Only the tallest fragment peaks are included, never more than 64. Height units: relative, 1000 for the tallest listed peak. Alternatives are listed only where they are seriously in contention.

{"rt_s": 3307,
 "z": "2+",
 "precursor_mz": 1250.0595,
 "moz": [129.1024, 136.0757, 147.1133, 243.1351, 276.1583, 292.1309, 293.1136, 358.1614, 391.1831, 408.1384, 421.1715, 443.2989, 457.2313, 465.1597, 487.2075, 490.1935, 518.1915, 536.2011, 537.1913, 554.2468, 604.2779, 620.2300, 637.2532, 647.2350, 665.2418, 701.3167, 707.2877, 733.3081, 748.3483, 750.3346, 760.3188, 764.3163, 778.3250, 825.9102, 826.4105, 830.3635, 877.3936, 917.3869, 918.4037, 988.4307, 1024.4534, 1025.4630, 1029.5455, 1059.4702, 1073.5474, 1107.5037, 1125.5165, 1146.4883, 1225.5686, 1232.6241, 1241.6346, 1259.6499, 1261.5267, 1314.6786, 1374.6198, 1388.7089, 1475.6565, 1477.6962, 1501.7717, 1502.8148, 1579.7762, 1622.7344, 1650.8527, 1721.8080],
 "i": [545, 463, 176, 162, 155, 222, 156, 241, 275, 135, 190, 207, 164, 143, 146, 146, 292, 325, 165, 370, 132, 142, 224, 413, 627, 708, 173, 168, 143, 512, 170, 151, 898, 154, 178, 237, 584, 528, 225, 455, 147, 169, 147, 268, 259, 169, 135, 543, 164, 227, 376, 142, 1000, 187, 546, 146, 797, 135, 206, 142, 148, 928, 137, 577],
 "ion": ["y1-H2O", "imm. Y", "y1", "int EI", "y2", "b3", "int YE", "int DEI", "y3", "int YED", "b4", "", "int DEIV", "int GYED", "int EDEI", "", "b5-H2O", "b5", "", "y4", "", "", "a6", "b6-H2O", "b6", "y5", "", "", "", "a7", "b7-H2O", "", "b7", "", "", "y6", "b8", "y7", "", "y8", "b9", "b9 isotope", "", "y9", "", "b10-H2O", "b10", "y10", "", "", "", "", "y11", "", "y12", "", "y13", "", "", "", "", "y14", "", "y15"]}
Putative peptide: AGYEDEIVFTIDSAASEFYDEK
Reliability: low
Other candidates: AGYEDEIVFTLDSAASEFYDEK - low
Measured neutral mass: 2498.104 Da

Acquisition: The study covers Nitratidesulfovibrio vulgaris str. Hildenborough and Methanococcus maripaludis S2. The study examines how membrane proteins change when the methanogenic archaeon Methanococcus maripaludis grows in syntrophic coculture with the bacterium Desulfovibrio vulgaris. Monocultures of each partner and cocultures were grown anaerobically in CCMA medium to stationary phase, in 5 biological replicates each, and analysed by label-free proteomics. Recorded for this sample: treatment: monoculture; material: whole cells; medium: CCMA medium, anaerobic, 37 °C; time: stationary phase. The protein sample was treated with trypsin for digestion. Acquired on Orbitrap Exploris 480 with HCD.